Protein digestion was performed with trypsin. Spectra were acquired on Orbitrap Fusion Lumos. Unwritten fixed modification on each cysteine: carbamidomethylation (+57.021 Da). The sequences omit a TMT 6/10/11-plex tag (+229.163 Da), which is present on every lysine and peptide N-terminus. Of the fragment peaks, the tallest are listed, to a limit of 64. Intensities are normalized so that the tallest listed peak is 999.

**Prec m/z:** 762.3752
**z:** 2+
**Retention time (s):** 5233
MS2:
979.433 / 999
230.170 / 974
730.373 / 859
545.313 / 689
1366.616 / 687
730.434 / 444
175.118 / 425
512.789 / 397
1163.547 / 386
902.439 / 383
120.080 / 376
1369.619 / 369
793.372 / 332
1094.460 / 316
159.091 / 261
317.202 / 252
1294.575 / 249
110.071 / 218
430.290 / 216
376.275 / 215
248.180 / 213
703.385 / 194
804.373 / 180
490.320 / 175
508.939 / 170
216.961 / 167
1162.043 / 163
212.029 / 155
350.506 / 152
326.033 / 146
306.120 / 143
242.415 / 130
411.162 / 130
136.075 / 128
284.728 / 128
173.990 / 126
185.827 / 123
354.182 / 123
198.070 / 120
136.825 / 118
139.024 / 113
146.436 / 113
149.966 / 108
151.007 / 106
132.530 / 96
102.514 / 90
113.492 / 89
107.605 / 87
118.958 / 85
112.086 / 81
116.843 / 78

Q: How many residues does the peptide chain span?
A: It has 11 residues.

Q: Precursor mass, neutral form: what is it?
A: Result 1522.736 Da; calc: (m/z − 1.00728) × 2.

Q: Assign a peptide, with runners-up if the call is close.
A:
- SLDGEGNFNWR (confidence 99%)

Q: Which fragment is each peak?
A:
175.118	y1
793.372	y6
979.433	y8
1094.460	y9
317.202	b1
430.290	b2
545.313	b3
902.439	b7
1163.547	b9
112.086	imm. R-NH3
120.080	imm. F
159.091	imm. W
230.170	cleaved tag